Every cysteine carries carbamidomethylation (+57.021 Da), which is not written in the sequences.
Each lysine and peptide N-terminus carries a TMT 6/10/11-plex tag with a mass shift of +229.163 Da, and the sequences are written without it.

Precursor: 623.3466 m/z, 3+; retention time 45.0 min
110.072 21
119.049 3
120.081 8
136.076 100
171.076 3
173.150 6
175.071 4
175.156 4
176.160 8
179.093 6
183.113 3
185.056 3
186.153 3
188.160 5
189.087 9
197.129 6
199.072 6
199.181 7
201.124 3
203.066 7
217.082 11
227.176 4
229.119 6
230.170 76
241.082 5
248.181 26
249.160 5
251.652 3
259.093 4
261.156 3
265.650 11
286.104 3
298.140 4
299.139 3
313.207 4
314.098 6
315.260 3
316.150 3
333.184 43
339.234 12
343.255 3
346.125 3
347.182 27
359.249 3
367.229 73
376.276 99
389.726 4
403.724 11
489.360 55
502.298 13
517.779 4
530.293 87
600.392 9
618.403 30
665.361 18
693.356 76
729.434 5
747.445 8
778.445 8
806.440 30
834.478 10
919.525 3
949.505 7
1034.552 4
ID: HYYLLDSEELK (99%)
Monoisotopic mass: 1867.0133 Da
Precursor error: +2.5 ppm
Explained intensity: 85%
Bonds covered: 10 of 10
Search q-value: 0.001
From protein: Phosphoglycerate mutase (PF3D7_1120100, Q8IIG6)
Residues: 227-237
Protein's organism: Plasmodium falciparum
Order not fixed by the main ion series: none
Assignments: 110.072 is H immonium; 136.076 is Y immonium; 175.071 is internal-DS-CO; 185.056 is internal-DS-H2O; 189.087 is internal-SE-CO; 199.072 is internal-SE-H2O; 199.181 is internal-LL-CO; 201.124 is internal-LD-CO; 203.066 is internal-DS; 217.082 is internal-SE; 227.176 is internal-LL; 229.119 is internal-LD; 230.170 is whole tag; 241.082 is internal-EE-H2O; 259.093 is internal-EE; 265.650 is b2++; 298.140 is internal-LDS-H2O; 316.150 is internal-LDS; 339.234 is a1; 346.125 is internal-SEE; 347.182 is b3++; 359.249 is y1-NH3; 367.229 is b1; 376.276 is y1; 403.724 is b4++; 489.360 is y2; 502.298 is a2; 517.779 is b6++; 530.293 is b2; 600.392 is y3-H2O; 618.403 is y3; 665.361 is a3; 693.356 is b3; 729.434 is y4-H2O; 747.445 is y4; 778.445 is a4; 806.440 is b4; 834.478 is y5; 919.525 is b5; 949.505 is y6; 1034.552 is b6

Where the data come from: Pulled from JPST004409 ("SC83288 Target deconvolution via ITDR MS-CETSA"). This one is from Plasmodium falciparum. Recorded for this sample: run type: fraction series; material: live cells; treatment: SC83288 dose series and vehicle (DMSO); thermal challenge temperature: 37 °C; TMT channels: 10-point SC83288 concentration range and DMSO; fraction: 8. The proteins underwent trypsin digestion. The fragmentation method was HCD, and the measurements were made on Q Exactive.